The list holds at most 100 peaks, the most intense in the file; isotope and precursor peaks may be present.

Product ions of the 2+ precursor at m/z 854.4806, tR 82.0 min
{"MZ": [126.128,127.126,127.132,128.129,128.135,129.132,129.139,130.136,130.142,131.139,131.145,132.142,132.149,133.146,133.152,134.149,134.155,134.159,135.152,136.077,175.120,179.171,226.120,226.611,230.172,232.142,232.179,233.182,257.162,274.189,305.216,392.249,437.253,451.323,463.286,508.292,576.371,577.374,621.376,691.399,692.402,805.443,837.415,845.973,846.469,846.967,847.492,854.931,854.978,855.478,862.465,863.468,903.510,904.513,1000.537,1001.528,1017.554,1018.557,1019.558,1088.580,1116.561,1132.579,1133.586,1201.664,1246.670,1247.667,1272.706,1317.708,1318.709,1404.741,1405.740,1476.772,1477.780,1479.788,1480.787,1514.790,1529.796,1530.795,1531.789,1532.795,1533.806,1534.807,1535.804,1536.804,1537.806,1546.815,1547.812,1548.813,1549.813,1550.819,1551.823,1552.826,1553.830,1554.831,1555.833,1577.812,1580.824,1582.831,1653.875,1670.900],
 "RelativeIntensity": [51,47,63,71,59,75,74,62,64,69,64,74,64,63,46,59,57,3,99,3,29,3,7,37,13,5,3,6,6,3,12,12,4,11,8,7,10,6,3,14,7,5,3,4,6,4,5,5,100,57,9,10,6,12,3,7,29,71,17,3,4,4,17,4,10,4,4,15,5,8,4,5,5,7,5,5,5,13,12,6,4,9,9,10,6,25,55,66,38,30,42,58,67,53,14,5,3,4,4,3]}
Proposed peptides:
- (tmtpro)-SALDNGPQIAYVR - 99%
Monoisotopic mass: 1706.9276 Da | Explained intensity: 57% | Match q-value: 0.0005 | Stretches of unproven order: P7-Q8
Interpreted peaks: 126.128: reporter ion | 127.126: reporter ion | 127.132: reporter ion | 128.129: reporter ion | 128.135: reporter ion | 129.132: reporter ion | 129.139: reporter ion | 130.136: reporter ion | 130.142: reporter ion | 131.139: reporter ion | 131.145: reporter ion | 132.142: reporter ion | 132.149: reporter ion | 133.146: reporter ion | 133.152: reporter ion | 134.149: reporter ion | 134.155: reporter ion | 134.159: reporter ion | 135.152: reporter ion | 136.077: immonium Y | 175.120: y(1) | 257.162: y(2)-NH3 | 274.189: y(2) | 305.216: whole tag | 392.249: b(1) | 437.253: y(3) | 463.286: b(2) | 508.292: y(4) | 576.371: b(3) | 577.374: b(3) M+1 | 621.376: y(5) | 691.399: b(4) | 692.402: b(4) M+1 | 805.443: b(5) | 862.465: b(6) | 863.468: b(6) M+1 | 903.510: y(8) | 1017.554: y(9) | 1132.579: y(10)

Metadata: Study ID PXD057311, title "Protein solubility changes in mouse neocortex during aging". The biological source of the sample is Mus musculus. Neocortex tissue fractions run on short gels, in-gel trypsin digestion, TMT 18-plex labelling, pooling, basic pH reverse phase fractionation, nano C18 LC-MS/MS (90 min gradient) in data-dependent HCD mode on an Orbitrap. Sample conditions: run type: fraction series; material: neocortex; fraction: basic pH fraction 64. Protease used: trypsin. Instrument = Orbitrap Exploris 480; fragmentation = HCD.